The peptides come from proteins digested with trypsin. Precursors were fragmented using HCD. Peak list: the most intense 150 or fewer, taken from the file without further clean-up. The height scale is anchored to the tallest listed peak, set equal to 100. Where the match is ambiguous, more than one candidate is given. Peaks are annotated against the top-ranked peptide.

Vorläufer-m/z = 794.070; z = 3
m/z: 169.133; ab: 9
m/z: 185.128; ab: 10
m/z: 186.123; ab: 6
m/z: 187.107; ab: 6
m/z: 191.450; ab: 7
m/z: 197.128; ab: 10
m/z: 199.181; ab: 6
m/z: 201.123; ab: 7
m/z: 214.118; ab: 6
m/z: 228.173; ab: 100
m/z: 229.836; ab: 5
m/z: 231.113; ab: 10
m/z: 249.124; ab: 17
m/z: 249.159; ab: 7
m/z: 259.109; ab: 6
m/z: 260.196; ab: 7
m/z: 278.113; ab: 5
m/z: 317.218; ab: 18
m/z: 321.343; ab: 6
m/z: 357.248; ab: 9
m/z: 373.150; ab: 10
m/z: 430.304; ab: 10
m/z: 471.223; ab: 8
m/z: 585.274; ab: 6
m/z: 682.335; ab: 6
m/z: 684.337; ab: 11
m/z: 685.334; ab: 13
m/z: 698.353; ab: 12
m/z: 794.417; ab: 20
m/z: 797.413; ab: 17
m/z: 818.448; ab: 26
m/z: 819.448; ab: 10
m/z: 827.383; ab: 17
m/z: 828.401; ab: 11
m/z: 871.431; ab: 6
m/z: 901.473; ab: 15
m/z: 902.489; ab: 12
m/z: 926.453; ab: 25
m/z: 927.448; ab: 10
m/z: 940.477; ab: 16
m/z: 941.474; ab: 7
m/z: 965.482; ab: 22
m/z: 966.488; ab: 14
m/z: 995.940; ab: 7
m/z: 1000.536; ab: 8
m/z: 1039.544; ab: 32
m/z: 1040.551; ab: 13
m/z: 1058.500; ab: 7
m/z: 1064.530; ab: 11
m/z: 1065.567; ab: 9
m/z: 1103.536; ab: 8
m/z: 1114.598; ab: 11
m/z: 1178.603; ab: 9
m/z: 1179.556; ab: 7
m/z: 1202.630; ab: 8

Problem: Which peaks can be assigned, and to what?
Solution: 169.133 = a2; 197.128 = b2; 260.196 = y2; 317.218 = y3; 430.304 = y4; 471.223 = int. PPFE; 684.337 = b6; 698.353 = int. PPFENI; 797.413 = b7; 818.448 = y7; 819.448 = y7+i; 901.473 = y8-64; 926.453 = b8; 927.448 = b8+i; 965.482 = y8; 966.488 = y8+i; 1039.544 = b9; 1040.551 = b9+i; 1064.530 = y9; 1114.598 = y10-64; 1178.603 = y10; 1202.630 = b10

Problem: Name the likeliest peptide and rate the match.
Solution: VPPFENIELYNVM(+15.99)C(+57.02)DLLGLK
Match confidence: 0.99
Runners-up: none close

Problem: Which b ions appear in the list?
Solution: b2, b6, b7, b8, b9 and b10.

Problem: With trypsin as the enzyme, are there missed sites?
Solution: Count: 0.